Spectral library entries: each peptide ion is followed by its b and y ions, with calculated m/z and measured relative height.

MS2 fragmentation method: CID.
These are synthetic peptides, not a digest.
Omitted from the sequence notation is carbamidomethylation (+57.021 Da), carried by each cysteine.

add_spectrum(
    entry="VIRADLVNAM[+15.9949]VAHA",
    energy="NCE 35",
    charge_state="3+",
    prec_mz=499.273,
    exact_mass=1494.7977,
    peakList=[
    (185.13,6,"b(3)++"),
    (199.11,4,"y(4)++"),
    (213.16,5,"b(2)+"),
    (227.11,15,"y(2)+"),
    (272.63,6,"y(5)++"),
    (278.17,1,"b(5)++"),
    (298.15,18,"y(3)+"),
    (308.15,13,"y(6)++"),
    (334.71,11,"b(6)++"),
    (365.17,98,"y(7)++"),
    (369.26,9,"b(3)+"),
    (384.24,72,"b(7)++"),
    (397.22,39,"y(4)+"),
    (414.71,16,"y(8)++"),
    (440.30,29,"b(4)+"),
    (441.26,100,"b(8)++"),
    (471.25,26,"y(9)++"),
    (476.78,85,"b(9)++"),
    (544.25,42,"y(5)+"),
    (550.30,21,"b(10)++"),
    (555.32,11,"b(5)+"),
    (564.28,3,"y(11)++"),
    (599.83,17,"b(11)++"),
    (615.29,55,"y(6)+"),
    (635.35,35,"b(12)++"),
    (642.33,10,"y(12)++"),
    (668.41,61,"b(6)+"),
    (703.88,13,"b(13)++"),
    (729.33,96,"y(7)+"),
    (767.48,57,"b(7)+"),
    (828.40,2,"y(8)+"),
    (881.52,7,"b(8)+"),
    (941.49,1,"y(9)+"),
    (952.56,1,"b(9)+"),
    (1099.59,1,"b(10)+")
]
)

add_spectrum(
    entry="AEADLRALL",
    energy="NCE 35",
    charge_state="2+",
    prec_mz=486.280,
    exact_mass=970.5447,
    peakList=[
    (201.09,32,"b(2)+"),
    (245.19,6,"y(2)+"),
    (272.12,8,"b(3)+"),
    (316.22,3,"y(3)+"),
    (328.67,1,"b(6)++"),
    (350.72,1,"y(6)++"),
    (364.19,3,"b(7)++"),
    (386.24,7,"y(7)++"),
    (387.15,8,"b(4)+"),
    (420.73,100,"b(8)++"),
    (450.76,3,"y(8)++"),
    (472.32,14,"y(4)+"),
    (500.24,5,"b(5)+"),
    (585.41,14,"y(5)+"),
    (656.34,11,"b(6)+"),
    (700.44,20,"y(6)+"),
    (727.37,13,"b(7)+"),
    (771.47,70,"y(7)+"),
    (840.46,52,"b(8)+"),
    (900.51,1,"y(8)+")
]
)

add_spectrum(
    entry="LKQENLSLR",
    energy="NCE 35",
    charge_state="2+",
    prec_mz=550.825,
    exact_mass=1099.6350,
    peakList=[
    (175.12,6,"y(1)+"),
    (242.19,17,"b(2)+"),
    (250.15,1,"b(4)++"),
    (288.20,4,"y(2)+"),
    (307.17,1,"b(5)++"),
    (366.21,1,"y(6)++"),
    (370.24,11,"b(3)+"),
    (375.24,13,"y(3)+"),
    (407.23,1,"b(7)++"),
    (430.24,2,"y(7)++"),
    (463.77,14,"b(8)++"),
    (488.32,7,"y(4)+"),
    (494.28,38,"y(8)++"),
    (499.29,10,"b(4)+"),
    (602.36,18,"y(5)+"),
    (613.33,2,"b(5)+"),
    (726.41,4,"b(6)+"),
    (731.40,30,"y(6)+"),
    (813.45,2,"b(7)+"),
    (859.46,100,"y(7)+"),
    (926.53,10,"b(8)+"),
    (987.56,2,"y(8)+")
]
)